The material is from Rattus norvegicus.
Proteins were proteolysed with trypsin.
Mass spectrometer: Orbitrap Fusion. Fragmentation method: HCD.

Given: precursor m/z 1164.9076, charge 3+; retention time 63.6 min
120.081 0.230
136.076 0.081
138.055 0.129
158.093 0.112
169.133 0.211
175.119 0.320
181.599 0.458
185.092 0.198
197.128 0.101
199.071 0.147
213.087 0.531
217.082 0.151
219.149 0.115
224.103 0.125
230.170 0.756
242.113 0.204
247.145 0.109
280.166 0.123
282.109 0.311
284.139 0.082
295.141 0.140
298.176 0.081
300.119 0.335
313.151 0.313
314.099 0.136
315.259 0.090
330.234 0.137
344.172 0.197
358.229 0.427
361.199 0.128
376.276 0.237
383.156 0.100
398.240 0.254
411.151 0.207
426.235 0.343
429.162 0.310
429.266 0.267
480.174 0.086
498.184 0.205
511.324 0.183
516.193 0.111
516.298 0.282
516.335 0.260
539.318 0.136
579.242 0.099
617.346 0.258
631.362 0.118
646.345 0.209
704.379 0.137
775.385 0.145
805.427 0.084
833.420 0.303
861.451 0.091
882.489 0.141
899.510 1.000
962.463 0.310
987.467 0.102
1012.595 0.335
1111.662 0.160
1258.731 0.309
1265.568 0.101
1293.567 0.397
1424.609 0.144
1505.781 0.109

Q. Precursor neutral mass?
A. 3491.701 Da [(m/z − 1.00728) × 3].

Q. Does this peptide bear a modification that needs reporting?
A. Yes, a TMT 6/10/11-plex tag on the N-terminus.

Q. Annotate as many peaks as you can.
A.
y1 +R	175.119
y2 +W	361.199
y8	899.510
y9 +I	1012.595
y10 +V	1111.662
y11 +F	1258.731
b1 +[TMT6plex]-Q	358.229
b2 +A	429.266
b3 +S	516.298
b4 +T	617.346
b5 +S	704.379
b6 +E	833.420
b7 +E	962.463
b10 +SDE	1293.567
b11 +M	1424.609
y1-NH3	158.093
y2-NH3	344.172
y8-NH3	882.489
a1	330.234
a6	805.427
a10	1265.568
int(PGS-H2O)	224.103
int(PGS)	242.113
int(PDS-H2O)	282.109
int(PDS)	300.119
int(PGSA)	313.151
int(PGSAL)	426.235
int(PDSE)	429.162
int(PDSES)	516.193
int(PGSALL)	539.318
imm. F	120.081
cleaved tag	230.170

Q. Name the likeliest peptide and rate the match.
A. [TMT6plex]-QASTSEESDEMPVPDSESVFVIPGSALLWR
Match confidence: 99%
Alternative assignments: none found

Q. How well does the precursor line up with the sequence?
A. m/z (calc) = 1164.9063; error = +1.2 ppm.

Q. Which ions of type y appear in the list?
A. y1, y2, y8, y9, y10 and y11.